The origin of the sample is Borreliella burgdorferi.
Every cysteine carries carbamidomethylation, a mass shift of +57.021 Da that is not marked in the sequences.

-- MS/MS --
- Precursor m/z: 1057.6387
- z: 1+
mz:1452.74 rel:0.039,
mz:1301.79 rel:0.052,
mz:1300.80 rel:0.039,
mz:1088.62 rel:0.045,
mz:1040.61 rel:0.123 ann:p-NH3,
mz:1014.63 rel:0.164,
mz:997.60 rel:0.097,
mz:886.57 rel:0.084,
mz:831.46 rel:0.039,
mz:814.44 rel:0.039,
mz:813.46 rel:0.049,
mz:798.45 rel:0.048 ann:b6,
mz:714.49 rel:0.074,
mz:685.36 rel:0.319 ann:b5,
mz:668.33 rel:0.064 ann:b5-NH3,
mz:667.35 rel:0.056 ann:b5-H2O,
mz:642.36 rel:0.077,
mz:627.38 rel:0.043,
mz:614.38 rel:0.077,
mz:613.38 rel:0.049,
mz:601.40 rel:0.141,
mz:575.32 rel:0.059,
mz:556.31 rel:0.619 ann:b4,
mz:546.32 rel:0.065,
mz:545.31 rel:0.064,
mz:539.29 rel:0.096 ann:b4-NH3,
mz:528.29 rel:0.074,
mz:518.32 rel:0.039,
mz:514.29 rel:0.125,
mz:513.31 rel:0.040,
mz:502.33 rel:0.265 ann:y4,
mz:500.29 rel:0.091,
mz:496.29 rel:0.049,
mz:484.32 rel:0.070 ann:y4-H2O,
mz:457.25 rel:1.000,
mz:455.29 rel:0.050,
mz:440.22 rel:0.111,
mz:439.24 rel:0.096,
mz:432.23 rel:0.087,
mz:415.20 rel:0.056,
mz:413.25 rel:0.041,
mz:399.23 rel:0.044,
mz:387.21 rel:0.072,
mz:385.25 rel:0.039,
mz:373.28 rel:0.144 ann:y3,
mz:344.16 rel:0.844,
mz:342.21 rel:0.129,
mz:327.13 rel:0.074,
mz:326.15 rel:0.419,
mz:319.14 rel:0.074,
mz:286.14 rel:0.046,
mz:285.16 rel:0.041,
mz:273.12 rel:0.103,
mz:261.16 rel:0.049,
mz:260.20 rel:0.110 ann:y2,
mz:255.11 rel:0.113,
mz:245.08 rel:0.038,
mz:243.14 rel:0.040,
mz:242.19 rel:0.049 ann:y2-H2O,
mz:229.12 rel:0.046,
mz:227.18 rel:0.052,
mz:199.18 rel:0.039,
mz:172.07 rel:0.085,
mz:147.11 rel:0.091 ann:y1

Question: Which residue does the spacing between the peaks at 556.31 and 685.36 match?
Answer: The gap amounts to 129.05; the matching residue is glutamate (E) at residue mass 129.04.

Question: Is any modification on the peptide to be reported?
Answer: Modified: yes (acetylation on the N-terminus).

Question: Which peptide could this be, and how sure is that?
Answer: (ac)-EKQKEILK, very high, 99%

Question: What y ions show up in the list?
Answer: y1, y2, y3 and y4.